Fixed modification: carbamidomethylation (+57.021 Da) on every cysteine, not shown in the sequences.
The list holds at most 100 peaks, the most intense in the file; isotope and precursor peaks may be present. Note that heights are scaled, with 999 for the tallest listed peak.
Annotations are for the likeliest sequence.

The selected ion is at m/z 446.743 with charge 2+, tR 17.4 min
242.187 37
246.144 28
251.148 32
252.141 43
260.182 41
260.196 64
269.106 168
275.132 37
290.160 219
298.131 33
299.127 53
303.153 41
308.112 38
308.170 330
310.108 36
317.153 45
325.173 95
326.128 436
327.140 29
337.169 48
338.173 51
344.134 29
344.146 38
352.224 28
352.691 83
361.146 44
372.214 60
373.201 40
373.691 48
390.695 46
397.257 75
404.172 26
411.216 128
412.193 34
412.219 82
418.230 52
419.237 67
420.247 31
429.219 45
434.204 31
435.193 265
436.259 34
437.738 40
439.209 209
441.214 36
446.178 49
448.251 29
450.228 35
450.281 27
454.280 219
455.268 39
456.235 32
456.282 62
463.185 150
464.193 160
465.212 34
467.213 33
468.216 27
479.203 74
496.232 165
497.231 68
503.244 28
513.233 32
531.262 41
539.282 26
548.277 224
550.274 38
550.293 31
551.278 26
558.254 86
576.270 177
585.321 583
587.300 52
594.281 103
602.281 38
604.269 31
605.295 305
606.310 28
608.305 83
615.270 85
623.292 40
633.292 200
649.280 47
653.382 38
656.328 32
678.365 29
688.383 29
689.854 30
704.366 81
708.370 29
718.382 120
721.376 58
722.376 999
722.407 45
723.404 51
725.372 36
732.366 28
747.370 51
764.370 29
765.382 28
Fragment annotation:
260.196,y2
397.257,y3
454.280,y4
585.321,y5
722.376,y6
418.230,y7^2
308.170,b3
439.209,b4
496.232,b5
633.292,b6
317.153,b6^2
373.691,b7^2
242.187,y2-H2O
290.160,b3-H2O
615.270,b6-H2O
411.216,a4
605.295,a6
437.738,precursor-H2O^2
326.128,internal HMG
463.185,internal HMGH
497.231,b5 isotope
Best hit: GIHMGHLK (99%)
Molecular formula: C39H65N13O9S | Theoretical neutral mass: 891.4749 Da | Intensity explained: 51% | Cleavages seen: 7 of 7 | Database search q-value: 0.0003 | From protein: Phenylalanine--tRNA ligase alpha subunit (pheS, B8H307) | Precursor neutral mass: 891.471 Da | Order not fixed by the main ion series: none

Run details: The specimen is from Caulobacter vibrioides NA1000. Washed cell pellets lysed by pressure disruption with 0.01% SDS; FASP with DTT/iodoacetamide and overnight trypsin digestion; nanoElute C18 25 cm nano-LC coupled to timsTOF Pro, DDA-PASEF, Mascot search. Conditions of this sample: strain: NA1000; material: whole cells. The protease used was trypsin. MS used: timsTOF Pro.